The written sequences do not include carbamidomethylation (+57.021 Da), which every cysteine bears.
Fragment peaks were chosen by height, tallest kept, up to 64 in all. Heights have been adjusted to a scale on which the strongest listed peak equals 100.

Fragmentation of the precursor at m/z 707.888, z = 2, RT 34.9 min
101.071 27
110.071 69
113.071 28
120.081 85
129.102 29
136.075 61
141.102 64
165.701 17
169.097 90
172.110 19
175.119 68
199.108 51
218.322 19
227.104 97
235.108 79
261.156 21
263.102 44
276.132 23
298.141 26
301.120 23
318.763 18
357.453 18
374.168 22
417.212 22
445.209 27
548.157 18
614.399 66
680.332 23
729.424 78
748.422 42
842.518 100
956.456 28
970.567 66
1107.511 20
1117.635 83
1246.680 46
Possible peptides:
1. APEFQIDLNIVR [almost certain, 99%]
Modifications: none
Elemental formula: C64H103N17O19
Bonds covered: 7 of 11
Protein: GTP-binding nuclear protein Ran (P38545)
Location: 182-193
Observed mass: 1413.761 Da
Labelled peaks:
842.518	y7
227.104	int. PE
169.097	b2
120.081	imm(F)
1117.635	y9
729.424	y6
175.119	y1
614.399	y5
970.567	y8
141.102	a2
199.108	int. PE-28
1246.680	y10
101.071	imm(Q)
445.209	b4
298.141	b3
276.132	int. FQ
374.168	int. PEF
417.212	a4

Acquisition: The origin of the sample is Plasmodium falciparum 3D7. Recorded for this sample: material: asexual blood-stage parasites (saponin-isolated); genotype: PfCullin-2-cDDHA knock-in (HA-tagged); treatment: bait PfCullin-2-HA; extract: anti-HA immunoprecipitate. Enzymatic digestion was performed using trypsin. MS instrument: Q Exactive HF | fragmentation: HCD.